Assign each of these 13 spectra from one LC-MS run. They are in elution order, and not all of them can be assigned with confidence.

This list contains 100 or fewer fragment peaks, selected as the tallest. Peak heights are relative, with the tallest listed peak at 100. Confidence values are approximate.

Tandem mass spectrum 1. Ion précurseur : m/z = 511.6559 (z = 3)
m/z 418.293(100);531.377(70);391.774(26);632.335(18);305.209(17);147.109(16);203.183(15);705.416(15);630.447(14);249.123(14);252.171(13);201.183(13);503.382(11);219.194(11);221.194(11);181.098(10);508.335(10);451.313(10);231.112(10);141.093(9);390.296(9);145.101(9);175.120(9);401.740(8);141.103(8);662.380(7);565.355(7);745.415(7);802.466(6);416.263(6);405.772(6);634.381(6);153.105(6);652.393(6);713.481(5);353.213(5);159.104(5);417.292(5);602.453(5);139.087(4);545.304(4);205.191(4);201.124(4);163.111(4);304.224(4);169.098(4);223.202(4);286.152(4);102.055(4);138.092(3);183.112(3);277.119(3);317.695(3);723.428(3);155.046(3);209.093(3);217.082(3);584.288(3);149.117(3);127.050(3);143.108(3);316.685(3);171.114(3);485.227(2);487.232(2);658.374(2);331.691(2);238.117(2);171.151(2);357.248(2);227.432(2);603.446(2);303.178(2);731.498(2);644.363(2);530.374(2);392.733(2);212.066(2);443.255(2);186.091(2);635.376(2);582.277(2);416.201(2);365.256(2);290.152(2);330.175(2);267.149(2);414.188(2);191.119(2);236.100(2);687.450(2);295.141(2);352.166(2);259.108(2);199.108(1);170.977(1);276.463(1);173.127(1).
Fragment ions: none
Plausible peptides: not identified
Observed mass: 1531.946 Da

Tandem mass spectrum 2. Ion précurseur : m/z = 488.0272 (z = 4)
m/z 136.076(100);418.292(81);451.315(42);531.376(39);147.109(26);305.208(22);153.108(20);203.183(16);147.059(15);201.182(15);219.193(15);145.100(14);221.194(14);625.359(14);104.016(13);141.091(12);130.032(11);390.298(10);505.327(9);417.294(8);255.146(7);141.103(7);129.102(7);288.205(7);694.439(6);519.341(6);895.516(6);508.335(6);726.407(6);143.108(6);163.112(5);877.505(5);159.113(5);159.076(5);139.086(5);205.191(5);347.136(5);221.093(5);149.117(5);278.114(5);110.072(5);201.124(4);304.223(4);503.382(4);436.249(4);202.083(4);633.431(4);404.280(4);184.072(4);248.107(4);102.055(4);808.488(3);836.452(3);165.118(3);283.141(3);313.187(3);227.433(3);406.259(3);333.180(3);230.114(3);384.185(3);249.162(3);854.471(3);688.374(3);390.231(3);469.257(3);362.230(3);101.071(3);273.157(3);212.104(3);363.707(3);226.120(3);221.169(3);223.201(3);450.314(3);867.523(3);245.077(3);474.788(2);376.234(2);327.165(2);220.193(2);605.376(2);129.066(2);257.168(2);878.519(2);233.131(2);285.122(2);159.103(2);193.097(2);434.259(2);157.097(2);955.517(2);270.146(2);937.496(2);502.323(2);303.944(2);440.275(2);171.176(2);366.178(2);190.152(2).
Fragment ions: y_1 at 451.315 | y_2 at 625.359 | y_2 2+ at 313.187 | y_3 at 726.407 | y_3 2+ at 363.707 | y_5 at 854.471 | y_6 at 955.517 | b_1 at 418.292 | b_2 at 531.376 | b_3 at 694.439 | b_5 at 808.488 | b_6 at 895.516 | y_5-H2O at 836.452 | y_6-H2O at 937.496 | y_6-H2O 2+ at 469.257 | b_6-H2O at 877.505 | a_1 at 390.298 | a_2 at 503.382 | a_6 at 867.523 | internal-GA-CO at 101.071 | internal-GA at 129.066 | internal-TG at 159.076 | internal-YGG at 278.114 | internal-ATC(pam) at 347.136 | Imm-Y at 136.076 | tag ion at 305.208
Plausible peptides:
1. (itraq8)-IIYGGSVTGATC(pam)K(itraq8), probability 90%
Precursor error: -5.9 ppm
Observed mass: 1948.080 Da
Residues whose order the peaks leave open: G9-A10

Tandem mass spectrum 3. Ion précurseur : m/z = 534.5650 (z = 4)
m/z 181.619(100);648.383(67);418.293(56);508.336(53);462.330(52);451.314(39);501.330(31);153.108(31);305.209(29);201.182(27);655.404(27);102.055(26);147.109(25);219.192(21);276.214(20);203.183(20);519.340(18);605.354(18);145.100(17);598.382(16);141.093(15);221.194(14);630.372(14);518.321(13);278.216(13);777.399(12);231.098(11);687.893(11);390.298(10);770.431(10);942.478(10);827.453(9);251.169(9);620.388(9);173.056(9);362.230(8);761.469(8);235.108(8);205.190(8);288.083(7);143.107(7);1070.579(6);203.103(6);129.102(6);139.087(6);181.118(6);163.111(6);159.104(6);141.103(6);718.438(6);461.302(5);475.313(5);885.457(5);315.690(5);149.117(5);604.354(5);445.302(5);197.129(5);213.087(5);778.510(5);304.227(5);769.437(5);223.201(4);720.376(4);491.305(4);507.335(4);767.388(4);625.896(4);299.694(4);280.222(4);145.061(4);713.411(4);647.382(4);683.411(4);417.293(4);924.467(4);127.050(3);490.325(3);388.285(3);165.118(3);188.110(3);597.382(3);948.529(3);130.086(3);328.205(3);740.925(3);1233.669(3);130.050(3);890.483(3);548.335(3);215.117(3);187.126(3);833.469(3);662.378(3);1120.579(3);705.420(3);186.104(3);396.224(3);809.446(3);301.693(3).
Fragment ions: y_1 at 451.314 | y_2 at 598.382 | y_2 2+ at 299.694 | y_3 at 770.431 | y_4 at 827.453 | y_5 at 942.478 | y_6 2+ at 687.893 | b_1 at 418.293 | b_2 at 519.340 | b_3 at 648.383 | b_4 at 761.469 | b_5 2+ at 597.382 | b_7 2+ at 683.411 | b_8 2+ at 769.437 | y_4-H2O at 809.446 | y_5-H2O at 924.467 | b_2-H2O at 501.330 | b_3-H2O at 630.372 | a_1 at 390.298 | a_3 at 620.388 | internal-K(itraq8)DG at 605.354 | internal-IK(itraq8)DG at 718.438 | internal-K(itraq8)DGD(cam) at 777.399 | Imm-E at 102.055 | tag ion at 305.209
Plausible peptides:
1. (itraq8)-ITEIK(itraq8)DGD(cam)FK(itraq8), probability 55%
2. (itraq8)-ITEIK(itraq8)D(cam)GDFK(itraq8), probability 15%
Too few site-determining ions to place the modification firmly.
Observed mass: 2134.231 Da

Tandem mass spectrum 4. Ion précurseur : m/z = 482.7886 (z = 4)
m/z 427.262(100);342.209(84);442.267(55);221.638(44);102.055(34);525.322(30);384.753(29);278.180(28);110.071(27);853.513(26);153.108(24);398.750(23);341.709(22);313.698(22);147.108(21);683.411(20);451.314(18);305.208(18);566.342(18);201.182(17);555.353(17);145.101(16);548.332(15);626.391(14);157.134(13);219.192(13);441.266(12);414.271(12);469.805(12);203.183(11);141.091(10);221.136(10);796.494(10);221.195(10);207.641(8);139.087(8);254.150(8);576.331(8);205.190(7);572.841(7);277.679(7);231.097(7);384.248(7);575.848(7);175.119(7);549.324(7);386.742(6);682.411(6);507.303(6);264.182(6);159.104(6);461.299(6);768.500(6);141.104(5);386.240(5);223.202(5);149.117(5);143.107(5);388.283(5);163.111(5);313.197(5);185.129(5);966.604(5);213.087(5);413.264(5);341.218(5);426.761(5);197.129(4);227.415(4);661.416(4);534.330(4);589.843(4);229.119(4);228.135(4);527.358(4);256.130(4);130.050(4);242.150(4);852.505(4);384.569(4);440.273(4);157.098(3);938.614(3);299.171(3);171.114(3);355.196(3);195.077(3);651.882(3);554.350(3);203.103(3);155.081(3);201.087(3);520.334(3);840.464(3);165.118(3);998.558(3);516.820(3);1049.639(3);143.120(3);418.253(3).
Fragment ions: y_1 at 451.314 | y_2 at 566.342 | y_10 2+ at 651.882 | b_1 at 442.267 | b_1 2+ at 221.638 | b_2 at 555.353 | b_2 2+ at 278.180 | b_3 at 626.391 | b_3 2+ at 313.698 | b_4 at 683.411 | b_4 2+ at 342.209 | b_5 at 796.494 | b_5 2+ at 398.750 | b_6 at 853.513 | b_6 2+ at 427.262 | b_7 at 966.604 | b_8 at 1049.639 | b_8 2+ at 525.322 | b_9 2+ at 589.843 | y_2-H2O at 548.332 | y_3-H2O at 661.416 | b_6-H2O 2+ at 418.253 | a_1 at 414.271 | a_2 at 527.358 | a_5 at 768.500 | internal-LA-CO at 157.134 | internal-GL at 171.114 | internal-LA at 185.129 | internal-T(-h2o)E-H2O at 195.077 | internal-LT(-h2o) at 197.129 | internal-EA at 201.087 | internal-T(-h2o)E at 213.087 | internal-GLG at 228.135 | internal-ID at 229.119 | internal-LAG at 242.150 | internal-GLT(-h2o) at 254.150 | internal-AGLG at 299.171 | internal-GLGL at 341.218 | Imm-E at 102.055 | Imm-H at 110.071
Plausible peptides:
1. (itraq8)-HLAGLGLT(-h2o)EAIDK(itraq8), probability 70%
2. (itraq8)-HLAGLGLTE(-h2o)AIDK(itraq8), probability 10%
3. (itraq8)-HLAGLGLTEAID(-h2o)K(itraq8), probability 5%
Too few site-determining ions to place the modification firmly.
Observed mass: 1927.125 Da

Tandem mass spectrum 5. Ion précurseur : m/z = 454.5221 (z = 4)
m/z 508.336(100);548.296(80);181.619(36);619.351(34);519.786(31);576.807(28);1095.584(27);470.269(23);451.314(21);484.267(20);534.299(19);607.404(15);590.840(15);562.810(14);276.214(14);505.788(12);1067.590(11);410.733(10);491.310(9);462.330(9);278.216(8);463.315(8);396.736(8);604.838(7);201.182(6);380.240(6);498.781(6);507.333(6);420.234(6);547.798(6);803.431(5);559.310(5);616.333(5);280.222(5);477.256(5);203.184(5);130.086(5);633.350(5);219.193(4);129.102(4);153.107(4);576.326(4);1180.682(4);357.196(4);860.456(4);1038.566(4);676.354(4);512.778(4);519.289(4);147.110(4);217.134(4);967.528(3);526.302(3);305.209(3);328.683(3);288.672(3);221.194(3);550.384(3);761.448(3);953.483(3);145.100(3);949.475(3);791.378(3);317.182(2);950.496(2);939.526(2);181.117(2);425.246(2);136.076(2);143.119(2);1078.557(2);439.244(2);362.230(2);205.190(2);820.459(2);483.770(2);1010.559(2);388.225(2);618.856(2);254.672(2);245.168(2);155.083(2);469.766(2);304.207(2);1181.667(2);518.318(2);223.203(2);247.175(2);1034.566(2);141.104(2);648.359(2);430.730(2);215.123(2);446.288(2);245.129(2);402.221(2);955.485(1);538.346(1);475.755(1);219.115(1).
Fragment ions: y_1 at 451.314 | y_2 at 550.384 | b_1 at 420.234 | b_2 2+ at 288.672 | b_4 at 820.459 | b_4 2+ at 410.733 | b_5 at 967.528 | b_5 2+ at 484.267 | b_6 at 1095.584 | b_6 2+ at 548.296 | b_7 2+ at 576.807 | b_8 2+ at 633.350 | b_2-NH3 at 559.310 | b_3-NH3 2+ at 328.683 | b_4-NH3 at 803.431 | b_4-NH3 2+ at 402.221 | b_5-NH3 at 950.496 | b_5-NH3 2+ at 475.755 | b_6-NH3 at 1078.557 | a_5 at 939.526 | a_6 at 1067.590 | tag ion at 305.209
Plausible peptides:
1. (itraq8)-DRPFFQGLVK(itraq8), probability 75%
Observed mass: 1814.059 Da

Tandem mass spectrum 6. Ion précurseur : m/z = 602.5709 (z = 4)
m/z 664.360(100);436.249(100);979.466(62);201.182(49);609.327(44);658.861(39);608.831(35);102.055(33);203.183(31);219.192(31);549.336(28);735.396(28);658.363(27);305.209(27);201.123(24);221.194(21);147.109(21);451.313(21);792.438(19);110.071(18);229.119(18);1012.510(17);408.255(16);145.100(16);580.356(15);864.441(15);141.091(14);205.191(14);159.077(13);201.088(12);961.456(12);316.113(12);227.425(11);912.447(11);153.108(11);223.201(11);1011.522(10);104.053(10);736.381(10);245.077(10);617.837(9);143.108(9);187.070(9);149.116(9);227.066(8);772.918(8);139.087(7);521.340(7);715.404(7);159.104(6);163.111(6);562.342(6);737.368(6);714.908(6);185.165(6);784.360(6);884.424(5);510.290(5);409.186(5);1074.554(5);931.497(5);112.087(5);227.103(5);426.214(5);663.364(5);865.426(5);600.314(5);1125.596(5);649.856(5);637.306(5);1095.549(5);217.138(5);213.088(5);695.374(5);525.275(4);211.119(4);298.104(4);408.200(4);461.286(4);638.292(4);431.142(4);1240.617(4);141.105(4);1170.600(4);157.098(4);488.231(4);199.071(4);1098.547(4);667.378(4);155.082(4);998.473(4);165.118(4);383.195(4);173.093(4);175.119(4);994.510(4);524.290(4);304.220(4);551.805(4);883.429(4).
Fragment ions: none
Plausible peptides: unknown
Observed mass: 2406.254 Da

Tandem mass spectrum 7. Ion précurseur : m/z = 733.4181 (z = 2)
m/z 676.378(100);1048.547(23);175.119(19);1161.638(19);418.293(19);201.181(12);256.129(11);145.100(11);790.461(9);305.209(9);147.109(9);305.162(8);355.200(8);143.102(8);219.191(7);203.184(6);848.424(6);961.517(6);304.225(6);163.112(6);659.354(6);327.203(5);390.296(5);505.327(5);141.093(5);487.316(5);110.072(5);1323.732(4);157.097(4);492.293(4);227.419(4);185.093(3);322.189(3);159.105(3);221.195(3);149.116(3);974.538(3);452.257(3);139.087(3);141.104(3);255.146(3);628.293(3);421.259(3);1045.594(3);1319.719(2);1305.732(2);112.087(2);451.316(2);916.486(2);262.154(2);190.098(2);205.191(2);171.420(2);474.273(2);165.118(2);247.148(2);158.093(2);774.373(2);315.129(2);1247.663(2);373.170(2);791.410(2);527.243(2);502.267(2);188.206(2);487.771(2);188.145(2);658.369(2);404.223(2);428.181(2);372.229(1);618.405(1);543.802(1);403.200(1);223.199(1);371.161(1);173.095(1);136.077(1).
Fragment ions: y_1 at 175.119 | y_2 at 322.189 | y_3 at 421.259 | y_4 at 492.293 | y_6 at 676.378 | y_7 at 791.410 | y_8 at 848.424 | y_9 at 961.517 | y_10 at 1048.547 | b_1 at 418.293 | b_2 at 505.327 | b_3 at 618.405 | b_5 at 790.461 | b_7 at 974.538 | b_8 at 1045.594 | y_1-NH3 at 158.093 | y_2-NH3 at 305.162 | y_3-NH3 at 404.223 | y_6-NH3 at 659.354 | y_7-NH3 at 774.373 | b_2-H2O at 487.316 | a_1 at 390.296 | internal-P(ox)A-CO at 157.097 | internal-P(ox)A at 185.093 | internal-P(ox)AA at 256.129 | internal-P(ox)AAV at 355.200 | internal-SLGD at 373.170 | internal-P(ox)AAVF at 502.267 | Imm-R-NH3 at 112.087
Plausible peptides:
1. (itraq8)-ISLGDP(ox)AAVFR, probability 75%
Observed mass: 1464.822 Da

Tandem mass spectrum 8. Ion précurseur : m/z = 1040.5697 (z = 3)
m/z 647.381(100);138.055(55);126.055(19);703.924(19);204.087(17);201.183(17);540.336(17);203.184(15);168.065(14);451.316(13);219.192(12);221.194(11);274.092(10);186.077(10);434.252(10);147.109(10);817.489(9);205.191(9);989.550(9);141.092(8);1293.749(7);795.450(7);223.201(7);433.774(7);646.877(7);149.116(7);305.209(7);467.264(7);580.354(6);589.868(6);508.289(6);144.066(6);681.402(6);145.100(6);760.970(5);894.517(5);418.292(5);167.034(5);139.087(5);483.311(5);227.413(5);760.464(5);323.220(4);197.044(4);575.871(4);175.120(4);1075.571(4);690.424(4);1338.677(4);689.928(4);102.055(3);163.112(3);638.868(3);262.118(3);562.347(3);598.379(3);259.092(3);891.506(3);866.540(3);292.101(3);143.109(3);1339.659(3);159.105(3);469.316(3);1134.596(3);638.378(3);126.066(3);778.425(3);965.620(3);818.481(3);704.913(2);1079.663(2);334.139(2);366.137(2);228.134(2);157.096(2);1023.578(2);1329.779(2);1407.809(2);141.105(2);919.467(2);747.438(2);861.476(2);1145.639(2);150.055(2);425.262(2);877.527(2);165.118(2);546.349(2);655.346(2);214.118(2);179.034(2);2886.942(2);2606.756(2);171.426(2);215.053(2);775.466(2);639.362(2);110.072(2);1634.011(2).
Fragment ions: y_1 at 451.316 | y_2 at 580.354 | y_3 at 681.402 | y_4 at 795.450 | y_5 at 894.517 | y_6 at 1023.578 | y_9 at 1338.677 | b_1 at 434.252 | b_2 at 866.540 | b_2 2+ at 433.774 | b_3 at 965.620 | b_3 2+ at 483.311 | b_4 at 1079.663 | b_4 2+ at 540.336 | b_5 2+ at 589.868 | b_6 at 1293.749 | b_6 2+ at 647.381 | b_7 2+ at 703.924 | b_8 2+ at 760.464 | b_9 2+ at 817.489 | y_2-H2O at 562.347 | y_4-NH3 at 778.425 | y_7-H2O at 1134.596 | b_2-NH3 2+ at 425.262 | b_6-H2O 2+ at 638.378 | b_6-NH3 2+ at 638.868 | internal-FGE at 334.139 | Imm-E at 102.055 | tag ion at 305.209 | b_8 2+ 13C at 760.970
Plausible peptides:
1. (itraq8)-EK(itraq8)VNVDIINFGEEEVNTEK(itraq8) with an M+1 precursor, probability 98%
Observed mass: 3118.687 Da (M+1 peak)
Residues whose order the peaks leave open: G11-E13

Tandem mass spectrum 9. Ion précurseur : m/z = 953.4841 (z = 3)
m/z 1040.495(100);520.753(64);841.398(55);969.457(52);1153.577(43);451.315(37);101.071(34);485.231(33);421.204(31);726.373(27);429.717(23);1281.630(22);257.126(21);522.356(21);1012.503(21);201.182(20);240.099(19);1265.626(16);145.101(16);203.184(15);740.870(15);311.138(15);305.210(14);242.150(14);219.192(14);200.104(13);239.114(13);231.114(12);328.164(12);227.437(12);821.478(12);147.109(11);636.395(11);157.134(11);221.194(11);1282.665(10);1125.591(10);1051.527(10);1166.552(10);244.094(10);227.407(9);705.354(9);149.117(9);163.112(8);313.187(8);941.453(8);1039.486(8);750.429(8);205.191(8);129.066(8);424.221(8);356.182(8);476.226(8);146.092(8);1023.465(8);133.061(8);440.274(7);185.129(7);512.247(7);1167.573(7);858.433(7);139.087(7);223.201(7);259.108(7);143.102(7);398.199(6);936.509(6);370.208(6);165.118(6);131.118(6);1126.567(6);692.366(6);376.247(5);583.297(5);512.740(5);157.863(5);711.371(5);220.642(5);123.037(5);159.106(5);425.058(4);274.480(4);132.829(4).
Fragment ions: y_1 at 451.315 | y_2 at 522.356 | y_3 at 636.395 | y_5 at 821.478 | y_6 at 936.509 | y_7 at 1051.527 | y_8 at 1166.552 | y_9 at 1265.626 | b_3 at 726.373 | b_4 at 841.398 | b_5 at 969.457 | b_6 at 1040.495 | b_7 at 1153.577 | b_8 at 1281.630 | b_6-NH3 at 1023.465 | a_6 at 1012.503 | internal-QAL at 313.187 | internal-LQQ at 370.208 | Imm-Q at 101.071 | tag ion at 305.210
Plausible peptides:
1. (itraq8)-Q(-nh3)FYDQALQQAIVDDDANNAK(itraq8), probability 70%
Observed mass: 2857.430 Da

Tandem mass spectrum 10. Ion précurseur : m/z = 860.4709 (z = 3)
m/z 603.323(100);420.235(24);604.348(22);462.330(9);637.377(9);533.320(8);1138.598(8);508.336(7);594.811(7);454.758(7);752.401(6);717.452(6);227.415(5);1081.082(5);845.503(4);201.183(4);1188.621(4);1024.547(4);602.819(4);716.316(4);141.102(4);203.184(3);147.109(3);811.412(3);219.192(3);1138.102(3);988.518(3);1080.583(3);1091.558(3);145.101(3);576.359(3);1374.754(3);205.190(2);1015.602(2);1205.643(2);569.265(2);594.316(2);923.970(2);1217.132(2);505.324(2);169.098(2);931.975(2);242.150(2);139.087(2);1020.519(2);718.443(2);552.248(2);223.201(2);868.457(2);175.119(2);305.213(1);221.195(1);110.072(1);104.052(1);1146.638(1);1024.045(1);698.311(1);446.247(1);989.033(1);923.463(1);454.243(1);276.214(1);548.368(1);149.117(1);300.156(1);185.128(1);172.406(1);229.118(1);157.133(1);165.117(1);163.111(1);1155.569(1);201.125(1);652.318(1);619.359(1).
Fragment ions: y_2 at 637.377 | y_3 at 752.401 | y_4 2+ at 454.758 | y_7 at 1205.643 | y_7 2+ at 603.323 | y_11 2+ at 811.412 | y_13 2+ at 931.975 | y_14 2+ at 988.518 | y_15 2+ at 1024.045 | y_16 2+ at 1080.583 | b_1 at 420.235 | b_2 at 533.320 | b_4 at 717.452 | b_5 at 845.503 | b_7 at 1015.602 | b_8 at 1146.638 | b_10 at 1374.754 | y_4-NH3 2+ at 446.247 | y_5-NH3 at 1020.519 | y_6-NH3 at 1091.558 | y_7-NH3 at 1188.621 | y_7-H2O 2+ at 594.316 | y_7-NH3 2+ at 594.811 | y_8-NH3 2+ at 652.318 | y_13-NH3 2+ at 923.463 | a_2 at 505.324 | a_3 at 576.359 | internal-PA-CO at 141.102 | internal-LA-CO at 157.133 | internal-PA at 169.098 | internal-LA at 185.128 | internal-LD-CO at 201.125 | internal-LD at 229.118 | internal-IQ at 242.150 | internal-PAERD at 569.265 | Imm-M at 104.052 | tag ion at 305.213 | y_13-NH3 2+ 13C at 923.970 | y_16 2+ 13C at 1081.082
Plausible peptides:
1. (itraq8)-DLAIQLGMLDPAERDE(cam)K(itraq8), probability 75%
Observed mass: 2578.391 Da

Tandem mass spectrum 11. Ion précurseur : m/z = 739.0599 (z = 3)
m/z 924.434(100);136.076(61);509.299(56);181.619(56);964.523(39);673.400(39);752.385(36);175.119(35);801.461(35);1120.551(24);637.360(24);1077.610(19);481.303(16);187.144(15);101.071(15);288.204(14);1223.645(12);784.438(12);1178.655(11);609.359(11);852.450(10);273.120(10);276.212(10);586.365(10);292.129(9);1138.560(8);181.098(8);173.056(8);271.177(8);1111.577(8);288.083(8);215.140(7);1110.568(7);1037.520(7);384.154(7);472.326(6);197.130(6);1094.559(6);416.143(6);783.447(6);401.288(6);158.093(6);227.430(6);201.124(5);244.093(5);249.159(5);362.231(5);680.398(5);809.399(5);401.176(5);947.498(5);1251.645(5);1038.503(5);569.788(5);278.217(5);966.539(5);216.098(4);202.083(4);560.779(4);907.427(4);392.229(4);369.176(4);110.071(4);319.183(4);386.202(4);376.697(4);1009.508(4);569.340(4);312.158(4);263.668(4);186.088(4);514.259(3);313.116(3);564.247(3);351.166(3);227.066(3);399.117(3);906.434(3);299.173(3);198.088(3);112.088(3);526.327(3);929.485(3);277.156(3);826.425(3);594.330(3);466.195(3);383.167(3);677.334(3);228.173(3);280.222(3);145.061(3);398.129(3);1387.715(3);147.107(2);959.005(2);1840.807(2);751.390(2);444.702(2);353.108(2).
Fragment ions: none
Plausible peptides: unidentified
Observed mass: 2214.158 Da

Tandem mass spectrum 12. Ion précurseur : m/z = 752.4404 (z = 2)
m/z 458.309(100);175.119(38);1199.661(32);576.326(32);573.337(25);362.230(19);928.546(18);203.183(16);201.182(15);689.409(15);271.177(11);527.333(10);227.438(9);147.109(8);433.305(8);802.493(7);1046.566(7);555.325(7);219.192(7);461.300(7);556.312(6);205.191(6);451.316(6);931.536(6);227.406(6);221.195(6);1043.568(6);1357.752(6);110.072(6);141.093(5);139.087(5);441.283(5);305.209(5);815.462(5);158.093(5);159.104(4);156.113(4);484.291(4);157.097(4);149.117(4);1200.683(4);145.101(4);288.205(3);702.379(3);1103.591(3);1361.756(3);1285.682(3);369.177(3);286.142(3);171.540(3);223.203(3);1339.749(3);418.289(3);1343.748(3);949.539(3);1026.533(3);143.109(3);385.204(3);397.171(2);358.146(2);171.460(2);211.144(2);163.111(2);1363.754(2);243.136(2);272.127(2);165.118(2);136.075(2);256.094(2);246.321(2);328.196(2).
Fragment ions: y_1 at 175.119 | y_2 at 288.205 | y_4 at 458.309 | y_5 at 573.337 | y_6 at 702.379 | y_7 at 815.462 | y_8 at 928.546 | y_9 at 1043.568 | b_1 at 362.230 | b_2 at 461.300 | b_3 at 576.326 | b_4 at 689.409 | b_5 at 802.493 | b_6 at 931.536 | b_7 at 1046.566 | b_8 at 1103.591 | y_1-NH3 at 158.093 | y_2-NH3 at 271.177 | y_4-NH3 at 441.283 | y_5-NH3 at 556.312 | y_9-NH3 at 1026.533 | b_9-NH3 at 1199.661 | a_2 at 433.305 | internal-LE at 243.136 | internal-N(deam)GL at 286.142
Plausible peptides:
1. (itraq8)-GVDLLEN(deam)GLLR, probability 99%
Precursor error: +3.4 ppm
Observed mass: 1502.866 Da
Residues whose order the peaks leave open: none

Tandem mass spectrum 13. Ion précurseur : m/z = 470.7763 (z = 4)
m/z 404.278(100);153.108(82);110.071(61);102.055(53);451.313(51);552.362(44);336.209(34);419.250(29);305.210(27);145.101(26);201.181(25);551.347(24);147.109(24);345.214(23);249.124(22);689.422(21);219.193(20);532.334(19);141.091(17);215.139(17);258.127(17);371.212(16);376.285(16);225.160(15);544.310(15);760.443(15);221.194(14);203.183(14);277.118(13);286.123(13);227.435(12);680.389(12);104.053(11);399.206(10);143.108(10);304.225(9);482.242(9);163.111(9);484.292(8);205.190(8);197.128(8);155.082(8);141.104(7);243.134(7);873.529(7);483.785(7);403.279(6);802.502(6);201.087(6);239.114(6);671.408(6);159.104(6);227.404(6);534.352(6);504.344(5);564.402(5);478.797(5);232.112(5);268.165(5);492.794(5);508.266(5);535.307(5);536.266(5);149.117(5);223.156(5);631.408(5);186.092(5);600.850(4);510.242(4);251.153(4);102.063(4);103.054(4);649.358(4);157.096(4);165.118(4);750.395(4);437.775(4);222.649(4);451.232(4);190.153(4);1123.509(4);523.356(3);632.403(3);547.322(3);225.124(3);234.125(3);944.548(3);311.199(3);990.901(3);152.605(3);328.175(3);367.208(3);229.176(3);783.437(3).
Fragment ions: y_1 at 451.313 | y_2 at 552.362 | y_3 at 689.422 | y_3 2+ at 345.214 | y_4 at 802.502 | y_5 at 873.529 | y_6 2+ at 478.797 | y_7 2+ at 544.310 | y_8 2+ at 600.850 | b_1 at 404.278 | b_2 at 551.347 | b_3 at 680.389 | y_2-H2O at 534.352 | y_3-H2O at 671.408 | y_3-H2O 2+ at 336.209 | y_7-H2O 2+ at 535.307 | a_1 at 376.285 | a_2 at 523.356 | internal-T(-h2o)AL at 268.165 | internal-LMT(-h2o)A at 399.206 | Imm-E at 102.055 | Imm-M at 104.053 | Imm-H at 110.071 | tag ion at 305.210
Plausible peptides:
1. (itraq8)-VFELMT(-h2o)ALHTK(itraq8), probability 90%
Precursor error: -4.8 ppm
Observed mass: 1879.076 Da
Residues whose order the peaks leave open: none

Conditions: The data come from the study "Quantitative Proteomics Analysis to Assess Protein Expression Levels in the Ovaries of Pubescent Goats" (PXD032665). Organism: Capra hircus. Recorded for this sample: strain: Anhui white goat; material: ovary; itraq mix: prepubertal and pubertal ovaries. The enzyme used for digestion was trypsin. The spectra were recorded on Q Exactive HF.